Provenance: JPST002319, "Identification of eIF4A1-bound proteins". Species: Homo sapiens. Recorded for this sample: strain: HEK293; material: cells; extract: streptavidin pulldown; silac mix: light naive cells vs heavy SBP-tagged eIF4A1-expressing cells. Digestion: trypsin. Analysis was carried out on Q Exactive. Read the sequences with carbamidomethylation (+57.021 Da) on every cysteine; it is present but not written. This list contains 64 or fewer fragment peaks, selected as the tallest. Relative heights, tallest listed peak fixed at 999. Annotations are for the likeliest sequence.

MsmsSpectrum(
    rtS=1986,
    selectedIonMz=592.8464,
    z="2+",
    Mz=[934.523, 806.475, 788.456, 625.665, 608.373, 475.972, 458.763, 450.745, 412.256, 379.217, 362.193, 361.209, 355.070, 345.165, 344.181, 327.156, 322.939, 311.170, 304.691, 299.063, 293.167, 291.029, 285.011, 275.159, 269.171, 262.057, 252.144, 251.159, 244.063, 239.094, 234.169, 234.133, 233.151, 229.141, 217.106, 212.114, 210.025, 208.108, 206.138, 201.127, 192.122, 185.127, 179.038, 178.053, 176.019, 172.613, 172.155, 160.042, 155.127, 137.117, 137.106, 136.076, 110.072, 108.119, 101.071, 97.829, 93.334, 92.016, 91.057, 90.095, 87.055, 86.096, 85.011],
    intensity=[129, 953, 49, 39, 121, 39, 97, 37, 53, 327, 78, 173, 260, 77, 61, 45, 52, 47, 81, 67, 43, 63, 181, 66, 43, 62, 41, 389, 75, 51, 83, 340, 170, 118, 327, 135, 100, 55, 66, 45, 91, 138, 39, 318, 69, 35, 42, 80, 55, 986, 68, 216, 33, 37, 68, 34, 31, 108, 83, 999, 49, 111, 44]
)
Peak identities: y1 +R(+10) (185.127), y3 +NI (412.256), y5 +PV (608.373), y5 2+ (304.691), y7 +PT (806.475), b2 +NK(+8) (251.159), b3 +Q (379.217), y8-H2O 2+ (458.763), b2-H2O (233.151), b2-NH3 (234.133), b3-H2O (361.209), b3-NH3 (362.193), a1 (87.055), internal PVN (311.170), L/I immonium (86.096), Q immonium (101.071)
Possible peptides:
#1 NK(+8)QPTPVNIR(+10) - 99%
Theoretical neutral mass: 1183.6792 Da
Matched intensity: 36%
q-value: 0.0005
Protein: Chromatin target of PRMT1 protein (CHTOP, Q9Y3Y2)
Residues: 29-38
Species: Homo sapiens
Residues whose order the peaks leave open: N1-K2, P4-T5, P6-V7, N8-I9